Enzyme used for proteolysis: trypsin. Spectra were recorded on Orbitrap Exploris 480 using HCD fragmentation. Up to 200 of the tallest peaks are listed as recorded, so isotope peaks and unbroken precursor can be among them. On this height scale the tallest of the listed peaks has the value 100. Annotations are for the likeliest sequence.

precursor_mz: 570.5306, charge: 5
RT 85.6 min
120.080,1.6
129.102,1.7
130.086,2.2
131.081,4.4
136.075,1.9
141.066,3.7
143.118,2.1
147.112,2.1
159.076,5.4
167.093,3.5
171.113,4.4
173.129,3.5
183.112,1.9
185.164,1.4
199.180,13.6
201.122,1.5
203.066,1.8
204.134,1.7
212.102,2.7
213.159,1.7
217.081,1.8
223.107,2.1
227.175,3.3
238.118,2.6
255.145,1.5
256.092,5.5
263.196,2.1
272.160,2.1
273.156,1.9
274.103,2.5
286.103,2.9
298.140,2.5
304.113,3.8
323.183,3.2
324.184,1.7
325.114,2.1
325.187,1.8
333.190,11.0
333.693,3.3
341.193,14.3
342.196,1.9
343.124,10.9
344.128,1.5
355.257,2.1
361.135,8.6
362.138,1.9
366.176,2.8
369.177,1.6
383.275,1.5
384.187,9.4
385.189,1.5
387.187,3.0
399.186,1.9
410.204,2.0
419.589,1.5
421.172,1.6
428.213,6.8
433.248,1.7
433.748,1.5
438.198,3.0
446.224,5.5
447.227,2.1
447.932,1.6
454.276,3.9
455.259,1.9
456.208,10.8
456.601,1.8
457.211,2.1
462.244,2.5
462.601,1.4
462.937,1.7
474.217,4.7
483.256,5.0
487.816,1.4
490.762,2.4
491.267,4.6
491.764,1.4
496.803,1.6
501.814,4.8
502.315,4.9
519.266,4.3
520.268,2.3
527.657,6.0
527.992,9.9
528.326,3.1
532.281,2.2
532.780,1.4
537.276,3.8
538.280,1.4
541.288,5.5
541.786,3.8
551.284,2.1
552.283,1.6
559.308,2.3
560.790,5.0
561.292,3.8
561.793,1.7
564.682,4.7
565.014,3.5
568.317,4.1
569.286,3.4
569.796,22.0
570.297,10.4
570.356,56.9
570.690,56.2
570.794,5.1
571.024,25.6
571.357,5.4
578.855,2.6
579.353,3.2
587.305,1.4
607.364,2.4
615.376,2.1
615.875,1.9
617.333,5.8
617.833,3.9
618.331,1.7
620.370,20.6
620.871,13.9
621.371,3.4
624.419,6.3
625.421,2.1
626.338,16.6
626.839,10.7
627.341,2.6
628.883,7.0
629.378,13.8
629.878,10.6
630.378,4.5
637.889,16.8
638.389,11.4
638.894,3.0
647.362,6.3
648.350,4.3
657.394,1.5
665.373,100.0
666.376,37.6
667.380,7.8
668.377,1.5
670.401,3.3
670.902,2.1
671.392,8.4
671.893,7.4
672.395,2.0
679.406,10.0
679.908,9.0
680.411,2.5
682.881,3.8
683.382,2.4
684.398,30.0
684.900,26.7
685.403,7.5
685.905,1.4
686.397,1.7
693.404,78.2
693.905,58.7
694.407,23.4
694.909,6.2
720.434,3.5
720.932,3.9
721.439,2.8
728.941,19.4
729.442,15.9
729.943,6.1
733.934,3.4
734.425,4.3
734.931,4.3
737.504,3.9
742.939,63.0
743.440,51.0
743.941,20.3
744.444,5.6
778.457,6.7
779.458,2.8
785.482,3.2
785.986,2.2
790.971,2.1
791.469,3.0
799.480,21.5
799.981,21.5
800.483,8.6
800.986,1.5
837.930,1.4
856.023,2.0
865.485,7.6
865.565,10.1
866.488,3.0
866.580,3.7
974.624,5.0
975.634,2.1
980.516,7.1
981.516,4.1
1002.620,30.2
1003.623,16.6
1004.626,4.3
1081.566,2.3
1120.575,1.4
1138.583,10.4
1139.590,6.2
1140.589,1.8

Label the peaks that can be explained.
y1 = 147.112, y2 = 341.193, y3 = 454.276, y4 = 568.317, y5 = 665.373, y5^2 = 333.190, y6 = 778.457, y7 = 865.485, y7^2 = 433.248, y8 = 980.516, y8^2 = 490.762, y9 = 1081.566, y9^2 = 541.288, y10 = 1138.583, y11^2 = 626.338, y12^2 = 682.881, b2 = 227.175, b3 = 383.275, b6 = 624.419, b7 = 737.504, b8 = 865.565, b9 = 1002.620, b9^2 = 501.814, b11^2 = 578.855, b12^2 = 629.378, b13^2 = 693.404, b13^3 = 462.601, b14^2 = 742.939, b15^2 = 799.480, b16^2 = 856.023, y1-H2O = 129.102, y1-NH3 = 130.086, y2-H2O = 323.183, y5-NH3 = 648.350, y9-H2O^2 = 532.281, y10-H2O = 1120.575, y10-H2O^2 = 560.790, y11-H2O^2 = 617.333, b12-H2O^2 = 620.370, b13-H2O^2 = 684.398, b14-H2O^2 = 733.934, b14-NH3^2 = 734.425, b15-NH3^2 = 790.971, a2 = 199.180, a9 = 974.624, internal GT-CO = 131.081, internal GT-H2O = 141.066, internal GL-CO = 143.118, internal GT = 159.076, internal GL = 171.113, internal SI-CO = 173.129, internal SI-H2O = 183.112, internal VL-CO = 185.164, internal SI = 201.122, internal DS = 203.066, internal PN = 212.102, internal VL = 213.159, internal TD = 217.081, internal GTD-H2O = 256.092, internal IGT = 272.160, internal GTD = 274.103, internal TDS-H2O = 286.103, internal TDS = 304.113, internal IPN = 325.187, internal GTDS = 361.135, internal PGTQ = 384.187, internal IGTD = 387.187, internal PGTQV = 483.256, internal PNLH(cam) = 519.266, y5^2 iso1 = 333.693, y2 iso1 = 342.196, internal GTDS iso1 = 362.138, internal PGTQ iso1 = 385.189, y7^2 iso1 = 433.748, b13^3 iso1 = 462.937, b9^2 iso1 = 502.315, internal PNLH(cam) iso1 = 520.268, y9-H2O^2 iso1 = 532.780, y9^2 iso1 = 541.786, y10-H2O^2 iso1 = 561.292, y10-H2O^2 iso2 = 561.793, b11^2 iso1 = 579.353, y11-H2O^2 iso1 = 617.833, y11-H2O^2 iso2 = 618.331, b12-H2O^2 iso1 = 620.871, b12-H2O^2 iso2 = 621.371, b6 iso1 = 625.421, y11^2 iso1 = 626.839, y11^2 iso2 = 627.341, b12^2 iso1 = 629.878, b12^2 iso2 = 630.378, y5 iso1 = 666.376, y5 iso2 = 667.380, y5 iso3 = 668.377, y12^2 iso1 = 683.382, b13-H2O^2 iso1 = 684.900, b13-H2O^2 iso2 = 685.403, b13-H2O^2 iso3 = 685.905, b13^2 iso1 = 693.905, b13^2 iso2 = 694.407, b13^2 iso3 = 694.909, b14-NH3^2 iso1 = 734.931, b14^2 iso1 = 743.440, b14^2 iso2 = 743.941, b14^2 iso3 = 744.444, y6 iso1 = 779.458, b15-NH3^2 iso1 = 791.469, b15^2 iso1 = 799.981, b15^2 iso2 = 800.483, b15^2 iso3 = 800.986, y7 iso1 = 866.488, a9 iso1 = 975.634, y8 iso1 = 981.516, b9 iso1 = 1003.623, b9 iso2 = 1004.626, y10 iso1 = 1139.590, y10 iso2 = 1140.589

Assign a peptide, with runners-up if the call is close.
1) LLRGLAIQHPGTQVLIGTDSIPNLH(cam)K, fairly high